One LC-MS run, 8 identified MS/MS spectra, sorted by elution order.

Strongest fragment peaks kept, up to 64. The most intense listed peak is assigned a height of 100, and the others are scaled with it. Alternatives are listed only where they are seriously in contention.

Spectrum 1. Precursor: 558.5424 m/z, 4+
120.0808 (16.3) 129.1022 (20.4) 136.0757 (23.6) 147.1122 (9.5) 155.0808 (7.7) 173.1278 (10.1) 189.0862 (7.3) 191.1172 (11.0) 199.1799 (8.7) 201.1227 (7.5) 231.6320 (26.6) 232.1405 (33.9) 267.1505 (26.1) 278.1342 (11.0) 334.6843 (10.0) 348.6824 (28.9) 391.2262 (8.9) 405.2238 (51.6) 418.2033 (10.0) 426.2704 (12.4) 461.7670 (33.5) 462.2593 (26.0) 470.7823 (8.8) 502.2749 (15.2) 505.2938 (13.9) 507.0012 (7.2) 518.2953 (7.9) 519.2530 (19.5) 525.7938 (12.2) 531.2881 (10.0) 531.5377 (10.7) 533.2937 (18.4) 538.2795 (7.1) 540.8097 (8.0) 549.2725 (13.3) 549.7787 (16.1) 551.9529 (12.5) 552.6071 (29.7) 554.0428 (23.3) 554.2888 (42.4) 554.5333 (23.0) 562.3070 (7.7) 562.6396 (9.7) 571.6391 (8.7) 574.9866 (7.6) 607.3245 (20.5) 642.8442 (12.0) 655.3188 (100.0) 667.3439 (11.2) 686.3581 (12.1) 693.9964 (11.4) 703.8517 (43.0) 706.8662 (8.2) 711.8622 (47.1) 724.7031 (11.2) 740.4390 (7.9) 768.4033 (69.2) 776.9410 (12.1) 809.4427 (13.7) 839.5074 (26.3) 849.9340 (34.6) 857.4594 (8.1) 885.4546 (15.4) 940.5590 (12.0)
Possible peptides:
  RPAHAYLLPRITYC[Carbamidomethyl]TADGR [99%]
Elemental formula: C98H155N31O27S
Precursor mass error: -1.1 ppm
Intensity explained: 57%
Observed mass: 2230.140 Da
Fragment ions: [(655.3188, "y(11)²⁺"), (768.4033, "y(13)²⁺"), (405.2238, "b(7)²⁺"), (711.8622, "y(12)²⁺"), (554.2888, "precursor-NH3⁴⁺"), (849.9340, "y(14)²⁺"), (232.1405, "y(2)"), (461.7670, "b(8)²⁺"), (348.6824, "b(6)²⁺"), (231.6320, "b(4)²⁺"), (267.1505, "b(5)²⁺"), (462.2593, "b(4)"), (136.0757, "immonium Y"), (554.0428, "precursor-H2O⁴⁺"), (519.2530, "y(5)"), (533.2937, "b(5)"), (885.4546, "y(15)²⁺"), (809.4427, "b(7)"), (776.9410, "b(13)²⁺"), (667.3439, "b(17)³⁺"), (418.2033, "y(4)"), (571.6391, "b(14)³⁺"), (518.2953, "b(13)³⁺")]

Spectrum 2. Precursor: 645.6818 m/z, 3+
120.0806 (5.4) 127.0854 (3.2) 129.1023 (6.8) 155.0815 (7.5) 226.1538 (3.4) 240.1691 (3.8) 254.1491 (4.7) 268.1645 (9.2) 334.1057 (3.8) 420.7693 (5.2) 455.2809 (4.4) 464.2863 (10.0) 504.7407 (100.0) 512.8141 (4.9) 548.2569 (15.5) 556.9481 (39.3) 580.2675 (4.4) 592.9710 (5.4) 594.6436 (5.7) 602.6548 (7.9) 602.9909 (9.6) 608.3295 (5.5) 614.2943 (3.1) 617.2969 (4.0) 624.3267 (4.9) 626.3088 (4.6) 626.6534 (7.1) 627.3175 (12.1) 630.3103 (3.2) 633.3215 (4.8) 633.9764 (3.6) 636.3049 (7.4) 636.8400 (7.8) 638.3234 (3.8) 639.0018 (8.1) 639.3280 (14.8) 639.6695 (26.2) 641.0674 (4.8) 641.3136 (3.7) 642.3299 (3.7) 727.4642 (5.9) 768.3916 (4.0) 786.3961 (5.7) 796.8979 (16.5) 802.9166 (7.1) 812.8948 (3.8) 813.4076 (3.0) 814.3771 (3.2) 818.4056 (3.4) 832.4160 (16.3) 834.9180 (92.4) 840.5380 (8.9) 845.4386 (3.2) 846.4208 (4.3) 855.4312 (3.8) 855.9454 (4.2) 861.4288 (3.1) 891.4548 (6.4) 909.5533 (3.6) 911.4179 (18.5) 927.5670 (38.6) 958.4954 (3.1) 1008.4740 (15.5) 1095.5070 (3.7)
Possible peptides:
  KPPPPPLLSPPSFSSGSSR [90%]
Elemental formula: C88H139N23O26
Precursor mass error: -1.3 ppm
Intensity explained: 40%
Observed mass: 1934.024 Da
Fragment ions: [(504.7407, "y(10)²⁺"), (927.5670, "b(9)"), (639.6695, "precursor-H2O³⁺"), (911.4179, "y(9)"), (1008.4740, "y(10)"), (548.2569, "y(11)²⁺"), (464.2863, "b(9)²⁺"), (840.5380, "b(8)"), (120.0806, "immonium F"), (420.7693, "b(8)²⁺"), (512.8141, "b(10)²⁺"), (580.2675, "y(6)"), (455.2809, "b(9)-H2O²⁺"), (1095.5070, "y(11)"), (909.5533, "b(9)-H2O"), (226.1538, "b(2)"), (814.3771, "y(8)")]

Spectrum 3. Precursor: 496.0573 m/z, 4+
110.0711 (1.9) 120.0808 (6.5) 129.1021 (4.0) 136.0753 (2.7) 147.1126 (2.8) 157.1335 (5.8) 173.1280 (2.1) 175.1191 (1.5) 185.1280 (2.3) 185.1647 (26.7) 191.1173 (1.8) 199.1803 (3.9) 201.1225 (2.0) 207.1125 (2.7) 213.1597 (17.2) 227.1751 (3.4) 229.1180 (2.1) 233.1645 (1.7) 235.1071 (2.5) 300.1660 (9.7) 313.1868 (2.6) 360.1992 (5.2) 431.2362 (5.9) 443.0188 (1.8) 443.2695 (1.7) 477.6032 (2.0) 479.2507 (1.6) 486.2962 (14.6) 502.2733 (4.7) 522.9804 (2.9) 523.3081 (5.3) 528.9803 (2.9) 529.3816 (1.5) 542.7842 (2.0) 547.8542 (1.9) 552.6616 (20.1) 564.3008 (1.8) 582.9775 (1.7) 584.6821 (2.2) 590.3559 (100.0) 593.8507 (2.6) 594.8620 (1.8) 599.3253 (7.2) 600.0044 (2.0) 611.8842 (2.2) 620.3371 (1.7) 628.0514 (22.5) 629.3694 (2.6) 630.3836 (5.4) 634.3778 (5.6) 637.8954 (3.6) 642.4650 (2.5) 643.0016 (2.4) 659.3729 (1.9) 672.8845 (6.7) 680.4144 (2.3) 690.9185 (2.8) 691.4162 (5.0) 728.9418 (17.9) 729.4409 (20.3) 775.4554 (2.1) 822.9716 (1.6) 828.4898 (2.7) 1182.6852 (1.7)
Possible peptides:
  VLLAQPHQGGPAVALKLLR [99%]
Elemental formula: C91H157N27O22
Precursor mass error: +0.2 ppm
Intensity explained: 68%
Observed mass: 1980.200 Da
Fragment ions: [(590.3559, "y(17)³⁺"), (185.1647, "a(2)"), (628.0514, "y(18)³⁺"), (729.4409, "y(14)²⁺ M+1"), (552.6616, "y(16)³⁺"), (728.9418, "y(14)²⁺"), (213.1597, "b(2)"), (486.2962, "y(14)³⁺"), (157.1335, "internal LA-CO"), (199.1803, "internal LL-CO"), (227.1751, "internal LL"), (528.9803, "y(15)³⁺"), (828.4898, "y(16)²⁺"), (313.1868, "internal LAQ"), (642.4650, "y(5)"), (680.4144, "y(13)²⁺"), (185.1280, "internal LA"), (611.8842, "y(12)²⁺"), (547.8542, "y(11)²⁺"), (110.0711, "immonium H"), (443.0188, "y(17)⁴⁺"), (443.2695, "y(17)⁴⁺ M+1"), (529.3816, "y(4)"), (175.1191, "y(1)")]

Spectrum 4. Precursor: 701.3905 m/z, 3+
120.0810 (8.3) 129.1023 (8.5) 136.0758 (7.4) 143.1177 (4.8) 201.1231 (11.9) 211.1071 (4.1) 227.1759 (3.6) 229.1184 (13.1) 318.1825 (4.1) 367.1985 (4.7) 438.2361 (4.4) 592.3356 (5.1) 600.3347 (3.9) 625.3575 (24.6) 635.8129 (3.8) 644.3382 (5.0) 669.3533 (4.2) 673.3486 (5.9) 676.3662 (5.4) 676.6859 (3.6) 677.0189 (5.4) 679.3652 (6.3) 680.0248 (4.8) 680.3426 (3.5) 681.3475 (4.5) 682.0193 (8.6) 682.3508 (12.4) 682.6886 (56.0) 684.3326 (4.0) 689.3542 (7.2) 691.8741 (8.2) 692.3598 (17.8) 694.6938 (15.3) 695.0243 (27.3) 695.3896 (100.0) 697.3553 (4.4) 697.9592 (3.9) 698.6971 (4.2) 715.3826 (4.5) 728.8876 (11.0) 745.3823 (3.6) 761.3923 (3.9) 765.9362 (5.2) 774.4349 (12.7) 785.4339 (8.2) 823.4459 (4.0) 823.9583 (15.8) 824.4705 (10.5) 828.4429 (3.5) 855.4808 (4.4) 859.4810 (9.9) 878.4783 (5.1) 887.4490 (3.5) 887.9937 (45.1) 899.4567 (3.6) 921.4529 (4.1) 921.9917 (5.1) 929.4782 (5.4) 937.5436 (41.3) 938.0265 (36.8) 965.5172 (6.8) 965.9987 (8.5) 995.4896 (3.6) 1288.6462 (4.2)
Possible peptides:
  EVVGAVELLLSYRRPSGEK [90%]
Elemental formula: C93H156N26O29
Precursor mass error: -1.7 ppm
Intensity explained: 44%
Observed mass: 2101.150 Da
Fragment ions: [(695.3896, "precursor-H2O³⁺"), (887.9937, "y(16)²⁺"), (937.5436, "y(17)²⁺"), (625.3575, "y(17)³⁺"), (823.9583, "y(14)²⁺"), (229.1184, "b(2)"), (774.4349, "y(13)²⁺"), (201.1231, "a(2)"), (859.4810, "y(15)²⁺"), (129.1023, "y(1)-H2O"), (136.0758, "immonium Y"), (592.3356, "y(16)³⁺"), (367.1985, "b(4)-H2O"), (438.2361, "b(5)-H2O"), (211.1071, "b(2)-H2O")]

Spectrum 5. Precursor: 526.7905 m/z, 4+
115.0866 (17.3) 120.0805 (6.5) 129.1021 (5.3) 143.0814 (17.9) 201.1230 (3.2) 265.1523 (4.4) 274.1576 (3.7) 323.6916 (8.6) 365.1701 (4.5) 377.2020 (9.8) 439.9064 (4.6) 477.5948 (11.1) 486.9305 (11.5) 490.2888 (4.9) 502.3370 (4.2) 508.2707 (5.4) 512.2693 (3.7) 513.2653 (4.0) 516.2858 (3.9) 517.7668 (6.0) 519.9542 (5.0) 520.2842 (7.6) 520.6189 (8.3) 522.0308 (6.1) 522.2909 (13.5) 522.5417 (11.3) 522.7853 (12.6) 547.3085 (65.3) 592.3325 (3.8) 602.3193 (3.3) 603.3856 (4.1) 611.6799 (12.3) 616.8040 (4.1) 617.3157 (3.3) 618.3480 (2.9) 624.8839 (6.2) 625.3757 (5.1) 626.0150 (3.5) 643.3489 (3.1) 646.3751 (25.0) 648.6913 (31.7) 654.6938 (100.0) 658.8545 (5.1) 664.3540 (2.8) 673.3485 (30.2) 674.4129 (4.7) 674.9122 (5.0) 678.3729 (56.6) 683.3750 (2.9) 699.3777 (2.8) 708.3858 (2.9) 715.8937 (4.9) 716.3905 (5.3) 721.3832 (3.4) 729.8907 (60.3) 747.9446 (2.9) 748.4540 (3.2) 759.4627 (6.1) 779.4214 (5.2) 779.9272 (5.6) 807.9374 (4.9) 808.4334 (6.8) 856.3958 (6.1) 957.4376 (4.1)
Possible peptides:
  AAENHSFVTKFILVGLTEK [99%]
Elemental formula: C97H154N24O28
Precursor mass error: -1.7 ppm
Intensity explained: 79%
Observed mass: 2103.133 Da
Fragment ions: [(654.6938, "y(17)³⁺"), (547.3085, "y(5)"), (729.8907, "b(13)²⁺"), (678.3729, "y(18)³⁺"), (673.3485, "b(12)²⁺"), (646.3751, "y(6)"), (143.0814, "b(2)"), (115.0866, "a(2)"), (522.2909, "precursor-H2O⁴⁺"), (611.6799, "y(16)³⁺"), (486.9305, "b(13)³⁺"), (522.5417, "precursor-NH3⁴⁺"), (377.2020, "y(3)"), (323.6916, "y(6)²⁺"), (520.6189, "b(14)³⁺ M+2"), (520.2842, "b(14)³⁺ M+1"), (808.4334, "b(15)²⁺ M+1"), (120.0805, "immonium F"), (624.8839, "y(11)²⁺"), (759.4627, "y(7)"), (856.3958, "b(8)"), (779.9272, "b(14)²⁺ M+1"), (129.1021, "y(1)-H2O"), (779.4214, "b(14)²⁺"), (519.9542, "b(14)³⁺"), (674.9122, "y(12)²⁺ M+1"), (490.2888, "y(4)"), (807.9374, "b(15)²⁺"), (674.4129, "y(12)²⁺"), (265.1523, "y(5)-H2O²⁺"), (502.3370, "internal KFIL"), (616.8040, "b(11)²⁺"), (957.4376, "b(9)"), (274.1576, "y(5)²⁺"), (721.3832, "b(13)-NH3²⁺"), (201.1230, "internal VT"), (747.9446, "y(13)²⁺")]

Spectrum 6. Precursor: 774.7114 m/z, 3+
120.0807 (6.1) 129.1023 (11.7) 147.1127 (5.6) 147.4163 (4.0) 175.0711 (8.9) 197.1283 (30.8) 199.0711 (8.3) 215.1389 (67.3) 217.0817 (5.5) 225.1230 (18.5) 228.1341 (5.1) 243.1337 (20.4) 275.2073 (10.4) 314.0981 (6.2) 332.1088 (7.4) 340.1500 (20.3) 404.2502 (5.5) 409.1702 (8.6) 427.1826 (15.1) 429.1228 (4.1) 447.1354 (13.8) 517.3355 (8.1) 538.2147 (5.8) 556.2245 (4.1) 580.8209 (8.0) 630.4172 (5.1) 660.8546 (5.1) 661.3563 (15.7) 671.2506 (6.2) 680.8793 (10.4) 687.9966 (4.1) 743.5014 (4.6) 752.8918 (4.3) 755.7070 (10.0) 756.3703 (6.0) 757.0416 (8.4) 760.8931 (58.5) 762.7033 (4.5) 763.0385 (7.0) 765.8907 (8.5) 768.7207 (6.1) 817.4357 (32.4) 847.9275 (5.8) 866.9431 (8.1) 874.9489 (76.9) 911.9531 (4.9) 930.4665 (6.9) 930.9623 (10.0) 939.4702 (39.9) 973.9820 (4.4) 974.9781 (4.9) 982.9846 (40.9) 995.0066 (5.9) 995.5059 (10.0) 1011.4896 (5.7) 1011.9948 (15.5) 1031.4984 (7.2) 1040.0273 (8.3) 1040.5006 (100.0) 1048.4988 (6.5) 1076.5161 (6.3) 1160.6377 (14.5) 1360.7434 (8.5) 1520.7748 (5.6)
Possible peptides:
  EIDSEDIC[Carbamidomethyl]SIC[Carbamidomethyl]QELLLEKK [99%]
Elemental formula: C97H164N24O37S2
Precursor mass error: -0.3 ppm
Intensity explained: 74%
Observed mass: 2321.112 Da
Fragment ions: [(1040.5006, "y(17)²⁺"), (874.9489, "y(14)²⁺"), (215.1389, "a(2)"), (760.8931, "y(12)²⁺"), (982.9846, "y(16)²⁺"), (939.4702, "y(15)²⁺"), (817.4357, "y(13)²⁺"), (243.1337, "b(2)"), (340.1500, "b(3)-H2O"), (225.1230, "b(2)-H2O"), (427.1826, "b(4)-H2O"), (1160.6377, "y(9)"), (447.1354, "internal DSED"), (129.1023, "y(1)-H2O"), (275.2073, "y(2)"), (680.8793, "y(11)²⁺"), (930.9623, "y(15)-NH3²⁺"), (1360.7434, "y(11)"), (199.0711, "internal SE-H2O"), (517.3355, "y(4)"), (580.8209, "y(9)²⁺"), (332.1088, "internal DSE"), (1031.4984, "y(17)-H2O²⁺"), (930.4665, "y(15)-H2O²⁺"), (314.0981, "internal DSE-H2O"), (671.2506, "b(6)-H2O"), (1520.7748, "y(12)"), (147.1127, "y(1)"), (404.2502, "y(3)"), (217.0817, "internal SE"), (630.4172, "y(5)"), (743.5014, "y(6)"), (973.9820, "y(16)-H2O²⁺"), (556.2245, "b(5)-H2O")]

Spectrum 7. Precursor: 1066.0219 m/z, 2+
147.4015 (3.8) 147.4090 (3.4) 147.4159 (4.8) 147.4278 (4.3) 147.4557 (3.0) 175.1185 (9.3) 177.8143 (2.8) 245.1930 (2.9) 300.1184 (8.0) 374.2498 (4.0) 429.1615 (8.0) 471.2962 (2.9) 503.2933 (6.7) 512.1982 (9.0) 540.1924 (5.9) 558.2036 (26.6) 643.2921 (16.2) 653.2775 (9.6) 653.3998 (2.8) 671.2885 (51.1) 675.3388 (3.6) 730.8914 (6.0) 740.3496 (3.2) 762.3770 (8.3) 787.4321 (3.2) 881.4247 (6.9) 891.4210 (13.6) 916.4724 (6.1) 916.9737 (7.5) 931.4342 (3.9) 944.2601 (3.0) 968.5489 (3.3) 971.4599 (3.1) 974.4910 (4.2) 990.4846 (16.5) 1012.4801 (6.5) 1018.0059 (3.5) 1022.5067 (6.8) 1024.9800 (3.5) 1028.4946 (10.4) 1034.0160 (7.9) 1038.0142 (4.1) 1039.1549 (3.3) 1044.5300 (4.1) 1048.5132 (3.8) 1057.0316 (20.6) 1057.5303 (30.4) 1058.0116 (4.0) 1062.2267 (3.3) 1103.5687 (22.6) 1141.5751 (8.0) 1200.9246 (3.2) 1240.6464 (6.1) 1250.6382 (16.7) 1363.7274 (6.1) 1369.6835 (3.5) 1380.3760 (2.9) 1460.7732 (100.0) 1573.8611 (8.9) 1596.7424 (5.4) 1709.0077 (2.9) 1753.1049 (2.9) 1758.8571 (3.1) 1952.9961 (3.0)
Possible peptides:
  PSDEELPLFLVESGDEAKR [90%]
Elemental formula: C93H147N23O34
Precursor mass error: -8.8 ppm
Intensity explained: 77%
Observed mass: 2130.029 Da
Fragment ions: [(1460.7732, "y(13)"), (671.2885, "b(6)"), (1057.5303, "precursor-H2O²⁺ M+1"), (558.2036, "b(5)"), (1103.5687, "y(10)"), (1057.0316, "precursor-H2O²⁺"), (1250.6382, "y(11)"), (990.4846, "y(9)"), (643.2921, "a(6)"), (891.4210, "y(8)"), (1028.4946, "b(9)"), (653.2775, "b(6)-H2O"), (175.1185, "y(1)"), (1573.8611, "y(14)"), (762.3770, "y(7)"), (300.1184, "b(3)"), (1141.5751, "b(10)"), (429.1615, "b(4)"), (916.9737, "y(16)²⁺ M+1"), (881.4247, "b(8)"), (503.2933, "y(4)"), (1363.7274, "y(12)"), (1240.6464, "b(11)"), (916.4724, "y(16)²⁺"), (730.8914, "y(13)²⁺"), (540.1924, "b(5)-H2O"), (374.2498, "y(3)"), (675.3388, "y(6)"), (1369.6835, "b(12)"), (787.4321, "y(14)²⁺"), (471.2962, "internal LPLF")]

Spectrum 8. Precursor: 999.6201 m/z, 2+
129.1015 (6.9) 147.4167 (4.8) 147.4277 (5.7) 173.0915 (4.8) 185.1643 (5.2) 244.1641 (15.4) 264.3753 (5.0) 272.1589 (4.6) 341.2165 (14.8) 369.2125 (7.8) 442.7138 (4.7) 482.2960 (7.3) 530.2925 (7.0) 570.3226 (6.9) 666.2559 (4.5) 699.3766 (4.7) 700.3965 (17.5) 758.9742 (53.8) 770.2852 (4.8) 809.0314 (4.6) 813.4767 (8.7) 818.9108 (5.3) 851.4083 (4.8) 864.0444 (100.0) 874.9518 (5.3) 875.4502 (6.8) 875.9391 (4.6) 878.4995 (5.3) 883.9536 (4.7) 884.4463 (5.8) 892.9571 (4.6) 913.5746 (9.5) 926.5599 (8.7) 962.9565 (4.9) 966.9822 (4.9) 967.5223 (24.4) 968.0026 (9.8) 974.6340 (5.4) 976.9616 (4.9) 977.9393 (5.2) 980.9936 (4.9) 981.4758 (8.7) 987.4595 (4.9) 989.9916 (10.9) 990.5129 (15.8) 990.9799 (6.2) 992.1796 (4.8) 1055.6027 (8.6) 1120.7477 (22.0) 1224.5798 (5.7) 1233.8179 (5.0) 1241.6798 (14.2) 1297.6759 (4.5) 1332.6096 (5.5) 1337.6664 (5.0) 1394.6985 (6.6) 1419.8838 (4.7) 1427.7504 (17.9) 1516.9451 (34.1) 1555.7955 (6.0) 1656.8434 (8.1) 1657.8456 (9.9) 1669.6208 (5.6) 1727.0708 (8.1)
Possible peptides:
  TAVPIPADLPPQKLVIVVK [90%]
Elemental formula: C95H164N22O24
Precursor mass error: -1.6 ppm
Intensity explained: 48%
Observed mass: 1997.226 Da
Fragment ions: [(864.0444, "y(16)²⁺"), (758.9742, "y(14)²⁺"), (1516.9451, "y(14)"), (1120.7477, "y(10)"), (244.1641, "a(3)"), (341.2165, "a(4)"), (913.5746, "y(17)²⁺"), (926.5599, "b(18)²⁺"), (1727.0708, "y(16)"), (369.2125, "b(4)"), (482.2960, "b(5)"), (129.1015, "y(1)-H2O"), (878.4995, "b(9)"), (1233.8179, "y(11)"), (173.0915, "b(2)"), (1419.8838, "y(13)"), (272.1589, "b(3)")]

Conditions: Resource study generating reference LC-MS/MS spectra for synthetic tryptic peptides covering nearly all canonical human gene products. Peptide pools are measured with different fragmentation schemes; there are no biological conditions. Sample conditions: run type: standard. Precursor fragmentation: HCD. No biological sample was used; the peptides were synthesised.